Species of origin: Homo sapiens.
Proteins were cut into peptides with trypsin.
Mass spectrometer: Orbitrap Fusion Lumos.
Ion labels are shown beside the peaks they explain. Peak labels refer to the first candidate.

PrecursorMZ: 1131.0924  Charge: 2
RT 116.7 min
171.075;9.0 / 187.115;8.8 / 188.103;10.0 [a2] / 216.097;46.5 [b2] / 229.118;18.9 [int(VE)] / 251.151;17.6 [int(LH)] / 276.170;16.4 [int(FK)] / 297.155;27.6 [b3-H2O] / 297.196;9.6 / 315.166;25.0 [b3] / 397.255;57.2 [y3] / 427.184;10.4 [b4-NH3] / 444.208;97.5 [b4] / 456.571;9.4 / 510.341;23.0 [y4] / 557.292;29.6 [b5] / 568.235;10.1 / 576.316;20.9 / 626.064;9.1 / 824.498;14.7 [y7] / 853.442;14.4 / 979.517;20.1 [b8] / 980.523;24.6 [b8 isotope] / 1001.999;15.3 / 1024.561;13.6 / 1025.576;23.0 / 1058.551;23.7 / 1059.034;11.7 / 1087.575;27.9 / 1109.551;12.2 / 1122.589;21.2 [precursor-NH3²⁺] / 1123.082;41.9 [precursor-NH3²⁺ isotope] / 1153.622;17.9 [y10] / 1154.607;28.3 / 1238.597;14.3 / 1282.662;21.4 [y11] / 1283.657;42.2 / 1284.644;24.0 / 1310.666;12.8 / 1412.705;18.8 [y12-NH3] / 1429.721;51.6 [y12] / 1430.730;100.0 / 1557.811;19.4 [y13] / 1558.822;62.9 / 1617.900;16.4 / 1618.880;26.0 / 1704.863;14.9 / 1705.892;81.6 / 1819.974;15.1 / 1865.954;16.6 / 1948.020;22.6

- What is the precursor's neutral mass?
  The value is 2260.170 Da, the product of (m/z − 1.00728) and 2.

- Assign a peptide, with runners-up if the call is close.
  NTVEIFKFEEAENSLLHLK (prob. 99%)